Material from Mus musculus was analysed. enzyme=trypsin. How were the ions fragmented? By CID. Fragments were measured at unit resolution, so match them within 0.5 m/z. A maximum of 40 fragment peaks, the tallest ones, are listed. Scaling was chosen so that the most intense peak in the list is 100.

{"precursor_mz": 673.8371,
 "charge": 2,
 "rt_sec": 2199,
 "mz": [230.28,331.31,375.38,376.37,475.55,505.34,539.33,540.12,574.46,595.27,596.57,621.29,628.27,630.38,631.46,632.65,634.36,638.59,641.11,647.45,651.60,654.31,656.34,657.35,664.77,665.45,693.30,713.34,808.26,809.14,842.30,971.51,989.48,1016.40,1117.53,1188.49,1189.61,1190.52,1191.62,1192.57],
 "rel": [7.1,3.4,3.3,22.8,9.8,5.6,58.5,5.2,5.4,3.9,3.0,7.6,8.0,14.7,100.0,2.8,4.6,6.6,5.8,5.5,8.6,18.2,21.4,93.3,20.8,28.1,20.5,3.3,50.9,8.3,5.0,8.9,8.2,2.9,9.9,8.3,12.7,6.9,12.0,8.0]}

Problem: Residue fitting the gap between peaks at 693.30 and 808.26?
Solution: The gap equals 114.96 and corresponds to aspartate (D), which has a residue mass of 115.03.

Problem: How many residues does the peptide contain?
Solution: 7 residues.

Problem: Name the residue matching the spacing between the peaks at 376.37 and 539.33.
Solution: The residue matching the gap of 162.96 is tyrosine (Y), residue mass 163.06.

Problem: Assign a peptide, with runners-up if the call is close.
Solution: (tmt)-TC(cam)SDDYK(tmt)
Probability correct: 0.95

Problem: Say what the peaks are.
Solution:
539.33	y2
808.26	b5
376.37	y1
664.77	precursor-H2O^2
693.30	b4
654.31	y3
971.51	b6
809.14	b5 M+1
331.31	b1
1016.40	y6

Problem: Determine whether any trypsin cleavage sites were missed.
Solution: Missed sites: 0.

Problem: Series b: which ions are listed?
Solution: b1, b4, b5 and b6.

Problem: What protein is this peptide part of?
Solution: Zinc finger MYM-type protein 2 (Zmym2, Q9CU65), residues 665 to 671.